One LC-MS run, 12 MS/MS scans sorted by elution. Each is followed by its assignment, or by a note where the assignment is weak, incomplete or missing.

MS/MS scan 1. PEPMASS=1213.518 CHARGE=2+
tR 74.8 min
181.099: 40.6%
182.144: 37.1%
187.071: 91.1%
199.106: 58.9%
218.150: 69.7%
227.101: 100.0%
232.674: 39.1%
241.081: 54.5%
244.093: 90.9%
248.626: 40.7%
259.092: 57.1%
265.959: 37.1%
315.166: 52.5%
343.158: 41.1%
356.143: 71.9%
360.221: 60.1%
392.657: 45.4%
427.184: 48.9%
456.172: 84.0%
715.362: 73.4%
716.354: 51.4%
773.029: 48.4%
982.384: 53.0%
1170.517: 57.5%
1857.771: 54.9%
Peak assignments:
187.07  b2
218.15  y2
244.09  b3
315.17  a4
343.16  b4
356.14  EEP internal
360.22  y4
427.18  PEEA internal
456.17  PDQD internal
715.36  y7
1170.52  y11
Possible sequences:
* GEGVEEEPEYHPDQDPEEAAAK (90%)

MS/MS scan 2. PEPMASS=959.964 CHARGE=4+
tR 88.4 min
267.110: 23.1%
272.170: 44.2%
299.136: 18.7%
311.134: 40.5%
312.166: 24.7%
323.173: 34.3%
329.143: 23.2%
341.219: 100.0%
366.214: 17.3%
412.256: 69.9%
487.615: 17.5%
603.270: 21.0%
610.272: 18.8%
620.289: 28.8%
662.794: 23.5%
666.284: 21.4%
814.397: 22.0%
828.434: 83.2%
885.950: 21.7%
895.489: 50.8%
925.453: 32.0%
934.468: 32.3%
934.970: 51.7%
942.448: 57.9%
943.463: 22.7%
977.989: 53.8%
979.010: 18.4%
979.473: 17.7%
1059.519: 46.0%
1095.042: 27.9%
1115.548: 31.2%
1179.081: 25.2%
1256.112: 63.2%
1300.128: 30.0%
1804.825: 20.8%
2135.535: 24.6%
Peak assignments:
267.11  HE internal
311.13  b3-H2O
312.17  y3-NH3
323.17  PGPA internal
329.14  b3
610.27  b11-H2O 2+
662.79  b12 2+
666.28  b6
828.43  y16 2+
885.95  y17 2+
925.45  y18-H2O 2+
934.47  y18 2+
934.97  y18 2+ iso1
942.45  b8
977.99  y19 2+
1059.52  y20 2+
1095.04  y21 2+
1115.55  y11
1179.08  y23 2+
1256.11  y25 2+
Possible sequences:
* EQAAHEYLGTHSPGPAAYSPDVSPTRPSPPAYSSPGR as its M+2 isotope (90%)

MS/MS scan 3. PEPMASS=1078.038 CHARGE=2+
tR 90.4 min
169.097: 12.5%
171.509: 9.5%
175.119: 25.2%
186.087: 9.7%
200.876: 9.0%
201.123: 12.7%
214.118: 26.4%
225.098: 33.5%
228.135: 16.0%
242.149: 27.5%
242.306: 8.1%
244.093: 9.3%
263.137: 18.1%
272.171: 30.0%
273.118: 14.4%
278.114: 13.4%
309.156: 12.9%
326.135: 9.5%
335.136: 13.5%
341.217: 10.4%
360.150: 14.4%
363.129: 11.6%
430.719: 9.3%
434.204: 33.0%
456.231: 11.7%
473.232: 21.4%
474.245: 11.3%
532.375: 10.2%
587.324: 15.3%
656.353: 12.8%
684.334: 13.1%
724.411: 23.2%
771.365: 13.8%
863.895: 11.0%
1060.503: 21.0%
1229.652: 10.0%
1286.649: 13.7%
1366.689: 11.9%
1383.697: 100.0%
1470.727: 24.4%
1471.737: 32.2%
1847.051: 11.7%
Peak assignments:
175.12  y1
214.12  b2
225.10  HS internal
228.14  LN internal
242.15  QL internal
272.17  y2
278.11  NY internal
309.16  PGPG internal
335.14  NYG internal
360.15  b3-NH3
434.20  b4
724.41  y6
771.37  b7
1286.65  y12
1366.69  y13-NH3
1383.70  y13
1470.73  y14
1471.74  y14 iso1
Possible sequences:
* VNYGIHSPGPGTYSPQLNPR as its M+1 isotope (90%)

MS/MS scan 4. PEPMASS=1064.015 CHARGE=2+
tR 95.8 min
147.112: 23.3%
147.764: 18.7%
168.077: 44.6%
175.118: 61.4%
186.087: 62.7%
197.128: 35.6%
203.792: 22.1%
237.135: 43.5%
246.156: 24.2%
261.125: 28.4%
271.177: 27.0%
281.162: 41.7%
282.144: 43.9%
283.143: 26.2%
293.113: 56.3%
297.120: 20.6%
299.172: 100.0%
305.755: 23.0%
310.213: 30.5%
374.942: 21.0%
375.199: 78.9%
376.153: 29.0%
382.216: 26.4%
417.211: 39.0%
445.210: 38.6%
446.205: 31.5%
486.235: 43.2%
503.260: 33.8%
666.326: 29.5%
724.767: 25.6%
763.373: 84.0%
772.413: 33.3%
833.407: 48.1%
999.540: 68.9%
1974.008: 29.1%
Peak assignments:
147.11  y1
168.08  b2-H2O
186.09  b2
261.13  PY internal
271.18  a3
281.16  b3-H2O
282.14  b3-NH3
293.11  YE internal
299.17  b3
375.20  y4
445.21  b4-NH3
446.21  PYQG internal
486.24  y5-NH3
503.26  y5
666.33  y6
763.37  y7
Possible sequences:
* QGLYETLQQTSNPYQGGNK as its M+1 isotope (80%)

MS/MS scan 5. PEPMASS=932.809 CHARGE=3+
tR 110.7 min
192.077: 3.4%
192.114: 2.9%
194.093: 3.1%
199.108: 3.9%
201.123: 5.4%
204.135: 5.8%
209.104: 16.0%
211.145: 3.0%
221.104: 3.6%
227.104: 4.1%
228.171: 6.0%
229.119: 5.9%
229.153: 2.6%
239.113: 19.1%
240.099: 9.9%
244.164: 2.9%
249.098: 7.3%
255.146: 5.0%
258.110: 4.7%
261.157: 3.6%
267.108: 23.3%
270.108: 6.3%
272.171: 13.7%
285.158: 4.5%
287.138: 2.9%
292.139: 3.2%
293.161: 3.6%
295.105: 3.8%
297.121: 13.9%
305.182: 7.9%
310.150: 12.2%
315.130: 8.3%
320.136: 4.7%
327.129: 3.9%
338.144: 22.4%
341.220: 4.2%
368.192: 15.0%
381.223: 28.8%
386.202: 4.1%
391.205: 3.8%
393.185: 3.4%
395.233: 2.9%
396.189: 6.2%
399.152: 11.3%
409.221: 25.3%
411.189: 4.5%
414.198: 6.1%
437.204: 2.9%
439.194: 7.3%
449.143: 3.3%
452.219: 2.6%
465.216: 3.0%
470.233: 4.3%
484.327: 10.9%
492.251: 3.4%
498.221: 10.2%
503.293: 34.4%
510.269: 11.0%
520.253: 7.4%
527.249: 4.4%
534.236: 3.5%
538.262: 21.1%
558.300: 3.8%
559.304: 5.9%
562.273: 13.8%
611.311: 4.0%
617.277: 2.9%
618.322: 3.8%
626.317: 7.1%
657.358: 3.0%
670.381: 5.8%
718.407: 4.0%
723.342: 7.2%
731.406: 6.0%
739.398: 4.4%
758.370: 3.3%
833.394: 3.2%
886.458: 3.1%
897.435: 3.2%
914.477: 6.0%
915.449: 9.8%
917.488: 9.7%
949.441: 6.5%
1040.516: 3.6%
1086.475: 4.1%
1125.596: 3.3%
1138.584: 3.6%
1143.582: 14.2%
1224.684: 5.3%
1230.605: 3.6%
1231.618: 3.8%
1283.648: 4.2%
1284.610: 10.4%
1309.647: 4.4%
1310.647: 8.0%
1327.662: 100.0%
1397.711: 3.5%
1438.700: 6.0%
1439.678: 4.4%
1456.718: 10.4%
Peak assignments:
292.14  TAH-H2O internal
310.15  TAH internal
320.14  AHE-H2O internal
338.14  AHE internal
409.22  VTAH internal
411.19  EPSP internal
439.19  TAHE internal
503.29  y4
618.32  y5
731.41  y6
914.48  b10-NH3
917.49  y7
1125.60  y20 2+
1143.58  y9
1230.61  y10
1231.62  y10 iso1
1309.65  y11-H2O
1310.65  y11-NH3
1327.66  y11
1438.70  y12-H2O
1439.68  y12-NH3
1456.72  y12
Possible sequences:
* TGSGRSTVGKVTAHEPSPEWLDTLNR as its M+1 isotope (90%)

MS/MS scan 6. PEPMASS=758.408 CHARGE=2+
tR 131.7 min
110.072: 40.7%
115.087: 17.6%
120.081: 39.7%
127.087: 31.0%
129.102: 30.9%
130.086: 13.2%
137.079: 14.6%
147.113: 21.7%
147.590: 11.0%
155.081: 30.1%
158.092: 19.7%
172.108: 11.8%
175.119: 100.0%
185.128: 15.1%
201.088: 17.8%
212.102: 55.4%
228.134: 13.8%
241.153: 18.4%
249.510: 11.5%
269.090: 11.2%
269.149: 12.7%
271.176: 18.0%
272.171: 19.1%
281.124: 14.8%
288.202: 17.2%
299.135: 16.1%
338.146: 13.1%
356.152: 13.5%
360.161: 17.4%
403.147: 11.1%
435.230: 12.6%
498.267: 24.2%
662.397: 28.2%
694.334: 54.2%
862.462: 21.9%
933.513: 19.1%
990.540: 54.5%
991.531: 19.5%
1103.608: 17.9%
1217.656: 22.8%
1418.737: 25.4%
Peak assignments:
120.08  immonium F
127.09  a2
155.08  b2
158.09  y1-NH3
175.12  y1
201.09  AE internal
212.10  b3
228.13  GGL internal
271.18  y2-NH3
281.12  b4-H2O
288.20  y2
299.14  b4
338.15  b5-H2O
356.15  b5
662.40  y6
933.51  y9
990.54  y10
1103.61  y11
1217.66  y13
1418.74  y16
Possible sequences:
* PGGSGGLGAAEFGAVLR (99%)

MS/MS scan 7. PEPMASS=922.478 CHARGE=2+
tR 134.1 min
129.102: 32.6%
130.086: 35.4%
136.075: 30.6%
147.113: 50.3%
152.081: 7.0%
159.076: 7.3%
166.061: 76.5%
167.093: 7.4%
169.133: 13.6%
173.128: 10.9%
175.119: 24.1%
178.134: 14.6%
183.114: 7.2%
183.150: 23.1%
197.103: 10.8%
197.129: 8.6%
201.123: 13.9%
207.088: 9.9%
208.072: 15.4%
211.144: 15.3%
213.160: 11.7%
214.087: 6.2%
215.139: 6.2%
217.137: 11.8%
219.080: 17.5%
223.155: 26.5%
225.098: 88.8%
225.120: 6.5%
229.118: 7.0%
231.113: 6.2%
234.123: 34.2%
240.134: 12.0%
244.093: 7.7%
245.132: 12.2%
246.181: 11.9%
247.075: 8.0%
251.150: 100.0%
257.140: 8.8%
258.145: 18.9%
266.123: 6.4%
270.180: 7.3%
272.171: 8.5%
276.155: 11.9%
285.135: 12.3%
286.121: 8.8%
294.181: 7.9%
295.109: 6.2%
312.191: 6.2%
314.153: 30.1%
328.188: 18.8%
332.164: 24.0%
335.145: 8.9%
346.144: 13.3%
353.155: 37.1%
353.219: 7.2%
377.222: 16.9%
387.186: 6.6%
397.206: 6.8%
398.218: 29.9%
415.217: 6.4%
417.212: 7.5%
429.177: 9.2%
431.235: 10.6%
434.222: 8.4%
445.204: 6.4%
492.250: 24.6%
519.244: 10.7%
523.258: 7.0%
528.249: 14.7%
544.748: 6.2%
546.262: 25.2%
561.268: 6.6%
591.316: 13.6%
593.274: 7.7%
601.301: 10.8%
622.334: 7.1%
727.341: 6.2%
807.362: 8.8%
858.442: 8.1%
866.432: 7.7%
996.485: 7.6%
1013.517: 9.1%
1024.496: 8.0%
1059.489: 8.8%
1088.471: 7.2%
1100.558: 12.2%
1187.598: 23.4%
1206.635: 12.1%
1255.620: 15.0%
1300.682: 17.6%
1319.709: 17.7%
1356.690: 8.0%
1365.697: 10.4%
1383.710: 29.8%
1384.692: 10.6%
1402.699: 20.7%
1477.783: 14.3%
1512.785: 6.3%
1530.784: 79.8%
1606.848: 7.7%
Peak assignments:
129.10  y1-H2O
130.09  y1-NH3
136.08  immonium Y
147.11  y1
197.10  a2
207.09  b2-H2O
225.10  b2
258.15  y2-H2O
270.18  LGV internal
276.16  y2
328.19  VLD internal
335.15  b3-H2O
353.16  b3
387.19  y3-H2O
519.24  y4
523.26  b5
546.26  y9-NH3 2+
622.33  b6
Possible sequences:
* SHQLGVLVLDYVNEEK as its M+1 isotope (50%)
* SHQLGVLVLDYVN[+0.9840]EEK (30%)

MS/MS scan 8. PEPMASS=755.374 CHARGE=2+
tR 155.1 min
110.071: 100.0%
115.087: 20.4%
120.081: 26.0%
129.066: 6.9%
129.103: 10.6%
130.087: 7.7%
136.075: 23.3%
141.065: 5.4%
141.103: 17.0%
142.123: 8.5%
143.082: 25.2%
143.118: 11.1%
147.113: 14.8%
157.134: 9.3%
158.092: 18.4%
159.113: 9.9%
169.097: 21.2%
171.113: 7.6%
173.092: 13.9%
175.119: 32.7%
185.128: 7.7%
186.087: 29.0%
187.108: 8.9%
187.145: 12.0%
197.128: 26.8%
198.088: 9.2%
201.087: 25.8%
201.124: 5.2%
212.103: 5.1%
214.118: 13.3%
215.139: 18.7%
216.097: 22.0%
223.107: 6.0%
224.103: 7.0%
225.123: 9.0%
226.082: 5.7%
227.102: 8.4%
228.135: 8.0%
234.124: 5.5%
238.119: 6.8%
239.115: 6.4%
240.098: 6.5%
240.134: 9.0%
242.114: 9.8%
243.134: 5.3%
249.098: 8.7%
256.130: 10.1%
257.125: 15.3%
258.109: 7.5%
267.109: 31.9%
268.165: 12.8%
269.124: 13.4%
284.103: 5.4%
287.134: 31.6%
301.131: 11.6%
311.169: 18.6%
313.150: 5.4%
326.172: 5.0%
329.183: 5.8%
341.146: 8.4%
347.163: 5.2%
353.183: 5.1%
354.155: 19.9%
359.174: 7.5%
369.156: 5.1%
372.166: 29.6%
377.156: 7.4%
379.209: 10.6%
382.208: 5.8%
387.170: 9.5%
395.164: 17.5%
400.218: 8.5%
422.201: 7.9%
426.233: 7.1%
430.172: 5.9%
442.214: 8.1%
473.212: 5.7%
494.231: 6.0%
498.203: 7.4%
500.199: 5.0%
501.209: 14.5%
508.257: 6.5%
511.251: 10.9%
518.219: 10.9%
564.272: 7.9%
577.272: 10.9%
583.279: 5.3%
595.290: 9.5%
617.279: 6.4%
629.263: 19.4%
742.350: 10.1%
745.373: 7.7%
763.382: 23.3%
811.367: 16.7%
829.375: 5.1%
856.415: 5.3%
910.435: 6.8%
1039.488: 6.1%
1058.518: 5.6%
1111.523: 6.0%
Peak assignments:
120.08  immonium F
129.10  y1-H2O
130.09  y1-NH3
147.11  y1
187.15  a2
197.13  b2-H2O
215.14  b2
311.17  b3-H2O
329.18  b3
382.21  b4-H2O
400.22  b4
508.26  y4
511.25  y9-H2O 2+
577.27  y5-H2O
595.29  y5
745.37  y7-H2O
763.38  y7
1039.49  y9
Possible sequences:
* ITNAAFEPASMMVK (99%)

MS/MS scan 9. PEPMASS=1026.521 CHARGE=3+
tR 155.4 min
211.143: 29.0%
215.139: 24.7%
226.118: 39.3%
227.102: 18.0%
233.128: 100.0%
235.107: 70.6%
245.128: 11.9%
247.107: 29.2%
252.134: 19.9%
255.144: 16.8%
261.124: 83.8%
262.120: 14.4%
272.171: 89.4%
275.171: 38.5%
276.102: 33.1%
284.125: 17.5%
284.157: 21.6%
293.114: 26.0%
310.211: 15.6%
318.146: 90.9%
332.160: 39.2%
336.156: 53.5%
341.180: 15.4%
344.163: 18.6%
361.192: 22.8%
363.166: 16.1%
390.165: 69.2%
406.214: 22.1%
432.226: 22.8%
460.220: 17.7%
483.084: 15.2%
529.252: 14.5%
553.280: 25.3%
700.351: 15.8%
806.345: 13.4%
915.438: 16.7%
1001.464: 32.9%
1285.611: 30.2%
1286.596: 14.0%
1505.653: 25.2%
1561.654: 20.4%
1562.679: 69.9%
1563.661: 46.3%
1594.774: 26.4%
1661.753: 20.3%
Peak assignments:
226.12  AGP internal
235.11  b2
275.17  y3
276.10  SGM internal
310.21  PIV internal
318.15  b3-H2O
332.16  PAY internal
336.16  b3
363.17  TNF internal
406.21  y4
553.28  y5
700.35  y6
915.44  y8
Possible sequences:
* AYTISGMVAGPAYAKPIVTGPDTNFFMAGK as its M+2 isotope (90%)

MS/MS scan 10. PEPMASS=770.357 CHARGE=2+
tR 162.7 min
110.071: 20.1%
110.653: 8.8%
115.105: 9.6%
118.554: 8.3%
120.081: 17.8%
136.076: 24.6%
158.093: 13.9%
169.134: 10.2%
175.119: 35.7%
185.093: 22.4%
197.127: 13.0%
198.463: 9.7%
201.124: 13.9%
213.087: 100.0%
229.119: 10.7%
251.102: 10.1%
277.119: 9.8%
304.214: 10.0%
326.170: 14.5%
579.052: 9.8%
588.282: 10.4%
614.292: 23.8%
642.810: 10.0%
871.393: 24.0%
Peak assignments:
120.08  immonium F
136.08  immonium Y
158.09  y1-NH3
175.12  y1
185.09  a2
201.12  DL-CO internal
213.09  b2
229.12  DL internal
277.12  FE internal
326.17  b3
614.29  y4
871.39  y7
Possible sequences:
* PDLLDDAADYFER (85%)

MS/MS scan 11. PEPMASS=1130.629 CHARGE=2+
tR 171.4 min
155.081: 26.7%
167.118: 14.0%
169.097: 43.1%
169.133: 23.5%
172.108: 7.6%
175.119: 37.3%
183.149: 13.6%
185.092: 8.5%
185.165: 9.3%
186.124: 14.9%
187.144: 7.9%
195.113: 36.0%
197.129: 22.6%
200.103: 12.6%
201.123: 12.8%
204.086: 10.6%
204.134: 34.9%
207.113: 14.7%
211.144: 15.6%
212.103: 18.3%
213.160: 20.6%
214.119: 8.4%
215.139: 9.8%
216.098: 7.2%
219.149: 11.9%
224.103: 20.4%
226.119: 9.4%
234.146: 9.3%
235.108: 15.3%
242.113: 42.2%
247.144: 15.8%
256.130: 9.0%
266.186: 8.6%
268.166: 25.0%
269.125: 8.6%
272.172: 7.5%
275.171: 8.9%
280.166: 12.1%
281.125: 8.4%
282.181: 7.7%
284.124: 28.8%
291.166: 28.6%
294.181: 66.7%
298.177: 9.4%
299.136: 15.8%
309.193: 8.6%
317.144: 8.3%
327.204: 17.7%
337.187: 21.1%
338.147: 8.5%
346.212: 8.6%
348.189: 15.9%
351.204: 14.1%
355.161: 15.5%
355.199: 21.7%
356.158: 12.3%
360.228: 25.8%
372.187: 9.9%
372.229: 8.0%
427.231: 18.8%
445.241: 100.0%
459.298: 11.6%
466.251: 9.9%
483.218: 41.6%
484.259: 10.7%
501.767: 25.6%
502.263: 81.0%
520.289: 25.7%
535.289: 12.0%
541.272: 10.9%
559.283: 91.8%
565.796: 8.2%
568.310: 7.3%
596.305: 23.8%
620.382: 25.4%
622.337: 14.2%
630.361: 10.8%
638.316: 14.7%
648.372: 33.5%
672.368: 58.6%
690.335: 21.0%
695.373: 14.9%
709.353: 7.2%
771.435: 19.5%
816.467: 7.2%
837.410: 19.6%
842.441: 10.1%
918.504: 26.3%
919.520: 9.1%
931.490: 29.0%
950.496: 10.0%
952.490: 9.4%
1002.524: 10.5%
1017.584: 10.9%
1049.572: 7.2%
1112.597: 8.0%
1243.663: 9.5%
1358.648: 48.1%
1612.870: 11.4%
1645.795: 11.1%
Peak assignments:
167.12  a2
186.12  y2-H2O
195.11  b2
204.13  y2
212.10  GGP internal
224.10  PGS-H2O internal
242.11  PGS internal
266.19  a3
269.13  GGPG internal
280.17  SLP-H2O internal
282.18  LPA internal
284.12  PAD internal
291.17  y3
294.18  b3
298.18  SLP internal
299.14  GPGS internal
327.20  VLGG internal
346.21  VFV internal
348.19  y4
351.20  PVPG internal
355.16  PADA internal
355.20  PGSL internal
360.23  IVF internal
427.23  y5-H2O
445.24  y5
459.30  IVFV internal
483.22  PADAQ internal
502.26  y6
535.29  b6
541.27  y7-H2O
559.28  y7
596.31  PADAQI internal
630.36  b7-H2O
648.37  b7
672.37  y8
771.44  y9
816.47  b9
918.50  y10
931.49  b10
1002.52  b11
1243.66  b13
1612.87  y17
Possible sequences:
* PPVPGSLPADAQIVFVLGGPGSGK (99%)

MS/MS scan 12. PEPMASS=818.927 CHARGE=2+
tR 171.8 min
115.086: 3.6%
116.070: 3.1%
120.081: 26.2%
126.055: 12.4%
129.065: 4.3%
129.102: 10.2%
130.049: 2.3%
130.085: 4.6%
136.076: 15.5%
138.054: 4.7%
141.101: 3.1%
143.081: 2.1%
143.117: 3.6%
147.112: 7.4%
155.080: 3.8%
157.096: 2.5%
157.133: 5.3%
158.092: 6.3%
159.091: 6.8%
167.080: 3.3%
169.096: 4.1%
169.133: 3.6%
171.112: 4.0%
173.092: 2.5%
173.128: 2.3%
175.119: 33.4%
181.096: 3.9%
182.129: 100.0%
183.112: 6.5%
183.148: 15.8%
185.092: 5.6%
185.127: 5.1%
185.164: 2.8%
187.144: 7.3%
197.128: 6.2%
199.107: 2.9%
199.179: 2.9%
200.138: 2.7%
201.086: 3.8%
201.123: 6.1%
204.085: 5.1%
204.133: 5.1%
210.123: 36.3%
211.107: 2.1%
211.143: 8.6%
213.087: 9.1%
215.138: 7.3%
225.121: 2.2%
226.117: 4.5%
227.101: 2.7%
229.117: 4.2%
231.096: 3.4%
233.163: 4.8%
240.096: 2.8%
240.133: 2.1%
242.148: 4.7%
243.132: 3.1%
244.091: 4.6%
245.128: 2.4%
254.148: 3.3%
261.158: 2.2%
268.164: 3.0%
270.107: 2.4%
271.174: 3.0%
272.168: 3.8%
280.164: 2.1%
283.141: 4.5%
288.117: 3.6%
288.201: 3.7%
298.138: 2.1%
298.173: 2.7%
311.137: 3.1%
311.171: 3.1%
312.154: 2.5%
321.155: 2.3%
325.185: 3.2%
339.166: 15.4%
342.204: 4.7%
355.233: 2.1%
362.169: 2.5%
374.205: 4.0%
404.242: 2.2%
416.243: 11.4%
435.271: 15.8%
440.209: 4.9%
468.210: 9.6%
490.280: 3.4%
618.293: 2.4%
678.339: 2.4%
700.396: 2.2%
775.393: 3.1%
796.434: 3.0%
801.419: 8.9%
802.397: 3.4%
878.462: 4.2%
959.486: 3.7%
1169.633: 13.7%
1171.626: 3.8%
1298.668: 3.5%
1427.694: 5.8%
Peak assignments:
120.08  immonium F
136.08  immonium Y
158.09  y1-NH3
175.12  y1
200.14  a2
210.12  b2-H2O
211.11  b2-NH3
271.17  y2-NH3
288.20  y2
311.17  a3
321.16  b3-H2O
339.17  b3
362.17  FVD internal
374.21  PIY internal
435.27  y3
468.21  b4
678.34  b6
796.43  y6
959.49  y7
1169.63  y9
1298.67  y10
Possible sequences:
* QVE[-18.0106]EPIYFVDFLR (90%)

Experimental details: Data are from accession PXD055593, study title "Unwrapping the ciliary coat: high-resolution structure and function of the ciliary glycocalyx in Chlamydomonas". Species sampled: Chlamydomonas reinhardtii. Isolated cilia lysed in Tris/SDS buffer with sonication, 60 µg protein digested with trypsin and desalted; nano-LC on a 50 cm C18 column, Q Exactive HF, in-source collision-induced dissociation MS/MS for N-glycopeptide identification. The proteins had been digested by trypsin. How were the spectra acquired? On Q Exactive HF, using HCD.